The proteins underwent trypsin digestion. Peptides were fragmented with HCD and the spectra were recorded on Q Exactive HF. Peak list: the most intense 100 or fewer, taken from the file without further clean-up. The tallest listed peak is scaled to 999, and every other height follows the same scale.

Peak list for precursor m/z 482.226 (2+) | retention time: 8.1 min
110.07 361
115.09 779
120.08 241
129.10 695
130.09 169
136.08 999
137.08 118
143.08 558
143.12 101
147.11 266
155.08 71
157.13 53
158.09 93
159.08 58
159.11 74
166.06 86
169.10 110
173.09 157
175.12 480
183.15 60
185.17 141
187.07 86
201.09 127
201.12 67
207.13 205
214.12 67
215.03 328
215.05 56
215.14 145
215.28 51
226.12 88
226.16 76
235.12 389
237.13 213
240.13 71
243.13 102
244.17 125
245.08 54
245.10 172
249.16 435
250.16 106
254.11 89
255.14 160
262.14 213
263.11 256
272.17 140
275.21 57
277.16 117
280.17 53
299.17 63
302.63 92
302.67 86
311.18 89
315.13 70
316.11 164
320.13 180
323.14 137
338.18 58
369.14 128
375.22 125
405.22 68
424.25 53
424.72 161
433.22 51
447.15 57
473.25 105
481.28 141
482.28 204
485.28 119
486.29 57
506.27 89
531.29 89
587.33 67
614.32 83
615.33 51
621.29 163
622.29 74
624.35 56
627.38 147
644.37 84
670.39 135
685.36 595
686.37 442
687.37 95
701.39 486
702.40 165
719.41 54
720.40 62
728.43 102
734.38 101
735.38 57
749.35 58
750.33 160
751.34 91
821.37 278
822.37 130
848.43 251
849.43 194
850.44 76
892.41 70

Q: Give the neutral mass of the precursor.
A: The neutral mass is 962.437 Da, from (m/z − 1.00728) × 2.

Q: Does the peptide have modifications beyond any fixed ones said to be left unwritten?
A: Modifications to report: none.

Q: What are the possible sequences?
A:
1. AAAEDMIDK (99%)

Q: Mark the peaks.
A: y1 147.11, y2 262.14, y3 375.22, y4 506.27, y5 621.29, y6 750.33, y7 821.37, y8 892.41, b2 143.08, b3 214.12, y1-H2O 129.10, y1-NH3 130.09, y5-NH3 2+ 302.63, a2 115.09, int. AED 316.11, int. AEDM 447.15, y5 isotope 622.29, y6 isotope 751.34, y7 isotope 822.37

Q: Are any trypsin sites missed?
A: No, none.